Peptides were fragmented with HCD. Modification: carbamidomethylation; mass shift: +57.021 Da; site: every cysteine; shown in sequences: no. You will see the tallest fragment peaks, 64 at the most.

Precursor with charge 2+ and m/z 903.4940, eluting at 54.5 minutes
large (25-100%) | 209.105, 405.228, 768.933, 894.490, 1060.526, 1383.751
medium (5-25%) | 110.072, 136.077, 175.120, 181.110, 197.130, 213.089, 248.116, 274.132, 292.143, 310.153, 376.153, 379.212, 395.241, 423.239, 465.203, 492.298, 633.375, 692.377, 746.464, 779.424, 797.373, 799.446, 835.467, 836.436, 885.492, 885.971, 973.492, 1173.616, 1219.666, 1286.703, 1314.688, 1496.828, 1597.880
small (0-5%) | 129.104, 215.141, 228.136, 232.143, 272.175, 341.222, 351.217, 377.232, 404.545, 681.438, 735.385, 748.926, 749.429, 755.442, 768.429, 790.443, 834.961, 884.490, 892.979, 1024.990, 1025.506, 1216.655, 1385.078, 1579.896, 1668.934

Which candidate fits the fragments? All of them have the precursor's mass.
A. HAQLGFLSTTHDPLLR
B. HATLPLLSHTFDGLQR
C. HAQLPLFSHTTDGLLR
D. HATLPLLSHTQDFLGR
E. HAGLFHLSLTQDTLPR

D: HATLPLLSHTQDFLGR. Match counts for b and y ions: 6 for A, 20 for B, 7 for C, 23 for D and 8 for E.

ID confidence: 0.98
Matched peaks: 110.072 immonium H; 175.120 y1; 181.110 a2; 197.130 int(TL-H2O); 209.105 b2; 215.141 int(TL); 232.143 y2; 292.143 b3-H2O; 310.153 b3; 395.241 a4; 405.228 b4-H2O; 423.239 b4; 492.298 y4; 633.375 b6; 692.377 y12++; 735.385 y6; 746.464 b7; 748.926 y13++; 749.429 y13++ isotope; 779.424 b14-NH3++; 790.443 y14-H2O++; 799.446 y14++; 834.961 y15++; 836.436 y7; 894.490 precursor-H2O++; 973.492 y8; 1060.526 y9; 1173.616 y10; 1286.703 y11; 1314.688 b12; 1383.751 y12; 1496.828 y13; 1597.880 y14; 1668.934 y15